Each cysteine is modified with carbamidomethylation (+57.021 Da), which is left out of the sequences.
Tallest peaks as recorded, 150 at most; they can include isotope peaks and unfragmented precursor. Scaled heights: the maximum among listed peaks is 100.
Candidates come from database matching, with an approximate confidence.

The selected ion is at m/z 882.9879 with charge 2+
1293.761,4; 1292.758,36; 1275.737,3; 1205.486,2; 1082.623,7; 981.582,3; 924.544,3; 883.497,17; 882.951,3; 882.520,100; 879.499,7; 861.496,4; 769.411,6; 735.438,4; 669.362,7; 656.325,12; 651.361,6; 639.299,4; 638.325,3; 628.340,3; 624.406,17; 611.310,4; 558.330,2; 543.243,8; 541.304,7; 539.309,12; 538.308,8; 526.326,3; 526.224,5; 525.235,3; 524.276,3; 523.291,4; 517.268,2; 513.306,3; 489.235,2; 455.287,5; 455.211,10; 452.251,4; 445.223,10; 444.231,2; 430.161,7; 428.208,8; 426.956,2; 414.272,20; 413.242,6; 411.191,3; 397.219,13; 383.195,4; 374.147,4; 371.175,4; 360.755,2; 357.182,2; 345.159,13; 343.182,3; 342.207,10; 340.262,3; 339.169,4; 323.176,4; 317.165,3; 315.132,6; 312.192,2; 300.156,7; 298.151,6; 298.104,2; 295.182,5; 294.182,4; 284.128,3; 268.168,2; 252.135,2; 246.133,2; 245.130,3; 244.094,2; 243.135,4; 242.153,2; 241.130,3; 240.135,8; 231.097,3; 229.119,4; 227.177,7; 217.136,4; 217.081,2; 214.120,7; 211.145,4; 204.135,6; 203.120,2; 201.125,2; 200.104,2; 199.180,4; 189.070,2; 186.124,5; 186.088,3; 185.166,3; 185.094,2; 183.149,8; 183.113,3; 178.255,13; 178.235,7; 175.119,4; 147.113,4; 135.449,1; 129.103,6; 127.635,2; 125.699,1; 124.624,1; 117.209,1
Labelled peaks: {"129.10": "y1-H2O+", "147.11": "y1+", "186.09": "b3+", "186.12": "y2-H2O+", "204.14": "y2+", "268.17": "int PIG", "294.18": "int PLT-H2O", "312.19": "int PLT", "345.16": "int GMGV", "374.15": "b5+", "414.27": "y4+", "455.21": "b6-H2O+", "624.41": "y6+", "735.44": "y7-NH3+", "924.54": "y9+", "981.58": "y10+", "1082.62": "y11+", "1275.74": "y13-NH3+", "1292.76": "y13+", "1293.76": "y13+ isotope"}
Top hit: GAGMGVPLTGTAQPLPIGK, 99%
Formula: C78H133N21O23S
Monoisotopic mass: 1763.9604 Da
Error: +0.5 ppm
Share of listed intensity explained: 24%
Bond coverage: 10 of 18
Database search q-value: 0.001
Precursor neutral mass: 1763.961 Da

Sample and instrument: Species of origin: Moorella thermoacetica ATCC 39073. Conditions of this sample: strain: ATCC 39073. Proteolysis was carried out with trypsin. MS2 spectra: HCD, acquired on Orbitrap Fusion Lumos.